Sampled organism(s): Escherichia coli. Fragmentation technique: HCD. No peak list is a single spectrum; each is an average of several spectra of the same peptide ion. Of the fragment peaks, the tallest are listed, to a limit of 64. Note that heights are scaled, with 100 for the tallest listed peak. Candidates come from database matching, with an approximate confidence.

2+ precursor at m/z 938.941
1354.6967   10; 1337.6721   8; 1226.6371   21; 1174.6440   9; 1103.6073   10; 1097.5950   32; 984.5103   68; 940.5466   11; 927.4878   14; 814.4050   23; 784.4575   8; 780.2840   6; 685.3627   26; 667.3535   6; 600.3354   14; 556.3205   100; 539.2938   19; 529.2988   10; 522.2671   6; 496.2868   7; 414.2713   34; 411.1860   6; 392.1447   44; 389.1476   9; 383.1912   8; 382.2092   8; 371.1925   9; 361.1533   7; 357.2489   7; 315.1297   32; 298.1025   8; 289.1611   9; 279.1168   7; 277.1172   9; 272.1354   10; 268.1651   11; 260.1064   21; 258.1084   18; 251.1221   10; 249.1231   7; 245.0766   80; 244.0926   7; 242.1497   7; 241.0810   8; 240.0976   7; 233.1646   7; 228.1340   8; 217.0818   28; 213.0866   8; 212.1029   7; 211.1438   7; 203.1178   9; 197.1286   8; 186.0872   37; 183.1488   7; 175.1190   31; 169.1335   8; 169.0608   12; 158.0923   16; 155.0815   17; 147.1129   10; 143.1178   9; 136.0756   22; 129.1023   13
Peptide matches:
- DEFMQELGLEEPGLNR: confident, 99%
PTMs: none
Formula: C80H125N21O29S
Calculated mass: 1875.8673 Da
From protein: Ribosome-binding ATPase YchF (ychF, P0ABU2)
Organism: Escherichia coli
Fragment annotation: 155.0815 is int(PG), 158.0923 is y(1)-NH3, 175.1190 is y(1), 217.0818 is a(2), 228.1340 is int(LN), 240.0976 is int(QE-H2O), 245.0766 is b(2), 249.1231 is int(EF-CO), 251.1221 is int(FM-CO), 258.1084 is int(QE), 260.1064 is int(MQ), 268.1651 is int(PGL), 272.1354 is y(2)-NH3, 277.1172 is int(EF), 279.1168 is int(FM), 289.1611 is y(2), 371.1925 is int(QEL), 382.2092 is int(PGLN), 389.1476 is int(MQE), 392.1447 is b(3), 539.2938 is y(5)-NH3, 556.3205 is y(5), 667.3535 is y(6)-H2O, 685.3627 is y(6), 780.2840 is b(6), 814.4050 is y(7), 927.4878 is y(8), 984.5103 is y(9), 1097.5950 is y(10), 1226.6371 is y(11), 1337.6721 is y(12)-NH3, 1354.6967 is y(12)